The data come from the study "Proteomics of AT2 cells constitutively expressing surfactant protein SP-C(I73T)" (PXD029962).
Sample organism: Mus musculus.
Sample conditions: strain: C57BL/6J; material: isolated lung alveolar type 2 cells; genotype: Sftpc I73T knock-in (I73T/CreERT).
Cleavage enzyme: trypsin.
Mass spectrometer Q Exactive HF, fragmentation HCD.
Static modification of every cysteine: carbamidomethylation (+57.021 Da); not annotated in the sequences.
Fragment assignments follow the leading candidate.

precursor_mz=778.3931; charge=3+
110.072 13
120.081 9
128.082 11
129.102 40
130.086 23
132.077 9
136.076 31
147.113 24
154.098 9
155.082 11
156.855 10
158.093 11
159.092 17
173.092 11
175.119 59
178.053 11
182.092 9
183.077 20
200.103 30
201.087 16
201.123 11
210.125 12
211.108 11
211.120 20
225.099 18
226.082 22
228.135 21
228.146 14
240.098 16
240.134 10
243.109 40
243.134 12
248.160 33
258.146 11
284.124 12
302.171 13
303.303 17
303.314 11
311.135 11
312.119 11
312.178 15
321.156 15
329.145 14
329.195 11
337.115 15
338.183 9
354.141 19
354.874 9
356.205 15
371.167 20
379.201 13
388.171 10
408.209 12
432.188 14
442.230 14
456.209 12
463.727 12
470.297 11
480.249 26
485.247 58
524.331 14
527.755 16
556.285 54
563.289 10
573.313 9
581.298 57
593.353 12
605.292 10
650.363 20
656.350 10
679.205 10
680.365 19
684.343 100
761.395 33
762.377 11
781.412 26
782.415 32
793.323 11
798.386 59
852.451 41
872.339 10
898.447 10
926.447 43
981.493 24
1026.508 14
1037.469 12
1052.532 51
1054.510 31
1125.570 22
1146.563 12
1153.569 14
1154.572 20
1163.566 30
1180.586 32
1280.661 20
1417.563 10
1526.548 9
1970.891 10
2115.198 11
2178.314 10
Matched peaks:
684.343: b6
798.386: b7
485.247: b4
581.298: y5
556.285: b5
1052.532: y10
926.447: b8
852.451: y8
129.102: y1-18
243.109: internal-QN
248.160: y2
1180.586: y11
1054.510: b9
200.103: internal-AQ
1163.566: y11-17
781.412: y7
480.249: y4
147.113: y1
981.493: y9
130.086: y1-17
1125.570: a10
228.135: internal-QV
371.167: internal-QNQ
183.077: internal-EA-18
211.120: b2-17
680.365: y6
527.755: b9^2
201.087: internal-EA
356.205: b3
1026.508: a9
329.145: internal-QEA
228.146: b2
1153.569: b10
379.201: y3
302.171: internal-TVT
1037.469: b9-17
463.727: b8^2
201.123: internal-TV
155.082: internal-AT-18
173.092: internal-AT
311.135: internal-QEA-18
656.350: a6
563.289: y5-18
898.447: a8
Best candidate: ARQEAQNQQVQAEATVTTMTK [0.99]
Elemental formula: C94H161N31O36S | Error: +5.7 ppm | Backbone bonds with an ion: 19 of 20 | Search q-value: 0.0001 | Taxon: Mus musculus | Neutral mass: 2332.157 Da | Stretches of unproven order: A1-R2